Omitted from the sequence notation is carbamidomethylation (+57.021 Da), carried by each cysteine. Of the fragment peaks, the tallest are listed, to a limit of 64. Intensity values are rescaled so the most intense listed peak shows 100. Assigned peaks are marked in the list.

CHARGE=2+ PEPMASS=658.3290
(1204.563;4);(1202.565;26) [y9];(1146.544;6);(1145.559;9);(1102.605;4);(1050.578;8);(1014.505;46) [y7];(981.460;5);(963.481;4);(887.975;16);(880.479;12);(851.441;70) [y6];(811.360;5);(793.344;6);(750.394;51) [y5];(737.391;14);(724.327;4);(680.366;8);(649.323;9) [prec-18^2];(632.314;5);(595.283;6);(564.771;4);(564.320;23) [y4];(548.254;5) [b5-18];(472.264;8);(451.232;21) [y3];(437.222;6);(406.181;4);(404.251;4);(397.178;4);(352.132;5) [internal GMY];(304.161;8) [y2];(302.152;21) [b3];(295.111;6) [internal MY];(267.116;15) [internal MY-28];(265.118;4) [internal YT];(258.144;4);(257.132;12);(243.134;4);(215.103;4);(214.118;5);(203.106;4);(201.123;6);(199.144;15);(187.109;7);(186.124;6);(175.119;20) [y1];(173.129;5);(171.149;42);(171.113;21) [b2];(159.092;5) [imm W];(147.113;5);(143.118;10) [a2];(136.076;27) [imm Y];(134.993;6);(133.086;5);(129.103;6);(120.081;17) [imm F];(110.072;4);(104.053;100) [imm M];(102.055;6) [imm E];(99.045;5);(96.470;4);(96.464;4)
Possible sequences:
* LGMYTWLFER (secure, 99%)
Formula: C63H90N14O15S | Share of listed intensity explained: 63% | Backbone bonds with an ion: 9 of 9 | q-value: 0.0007 | Organism: Pristionchus pacificus | Neutral mass: 1314.643 Da | Order taken from the database: none

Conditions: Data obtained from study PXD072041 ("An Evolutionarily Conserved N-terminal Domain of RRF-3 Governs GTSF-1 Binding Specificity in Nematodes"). Organisms in this study: Caenorhabditis briggsae and Pristionchus pacificus. Conditions of this sample: material: whole animals (gravid adults); genotype: wild type; treatment: IgG control (rabbit IgG); time: adult; extract: immunoprecipitation. The digest was prepared with trypsin. Spectra were recorded on Q Exactive Plus using HCD fragmentation.